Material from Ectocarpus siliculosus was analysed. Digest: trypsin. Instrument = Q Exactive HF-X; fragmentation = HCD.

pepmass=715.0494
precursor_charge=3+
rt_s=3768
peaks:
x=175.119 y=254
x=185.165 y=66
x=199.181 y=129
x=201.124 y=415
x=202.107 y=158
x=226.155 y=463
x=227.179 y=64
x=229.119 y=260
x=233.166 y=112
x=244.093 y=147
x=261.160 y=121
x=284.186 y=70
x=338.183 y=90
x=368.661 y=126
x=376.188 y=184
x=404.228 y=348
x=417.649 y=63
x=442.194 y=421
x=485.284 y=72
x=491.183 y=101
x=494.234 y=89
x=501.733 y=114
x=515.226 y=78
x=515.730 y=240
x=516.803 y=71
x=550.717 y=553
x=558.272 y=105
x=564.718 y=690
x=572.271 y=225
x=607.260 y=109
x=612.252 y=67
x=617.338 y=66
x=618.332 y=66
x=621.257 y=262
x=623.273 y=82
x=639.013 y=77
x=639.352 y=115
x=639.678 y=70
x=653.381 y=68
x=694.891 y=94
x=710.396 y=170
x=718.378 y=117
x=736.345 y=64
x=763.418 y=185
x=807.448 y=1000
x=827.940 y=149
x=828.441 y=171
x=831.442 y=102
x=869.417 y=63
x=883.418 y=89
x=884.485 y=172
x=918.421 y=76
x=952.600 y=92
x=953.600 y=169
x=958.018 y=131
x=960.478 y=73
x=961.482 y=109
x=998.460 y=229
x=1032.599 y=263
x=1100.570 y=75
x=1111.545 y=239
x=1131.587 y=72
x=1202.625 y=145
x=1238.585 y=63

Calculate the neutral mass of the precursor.
Neutral mass = 3 × (m/z − 1.00728) = 2142.126 Da.

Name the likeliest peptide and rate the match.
{"DLFLEHNELPKPGGPNPLR": "secure, 99%"}

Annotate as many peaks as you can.
y8 807.448, a2 201.124, y8++ 404.228, y10 1032.599, b2 229.119, y1 175.119, b9 1111.545, b8 998.460, y14++ 763.418, b3 376.188, y16++ 884.485, y15++ 13C 828.441, y7 710.396, y15++ 827.940, y17++ 958.018, y17+++ 13C 639.352, y13++ 694.891, int(LEHN) 494.234, y17+++ 639.013, y10++ 516.803, y6 653.381, b7 869.417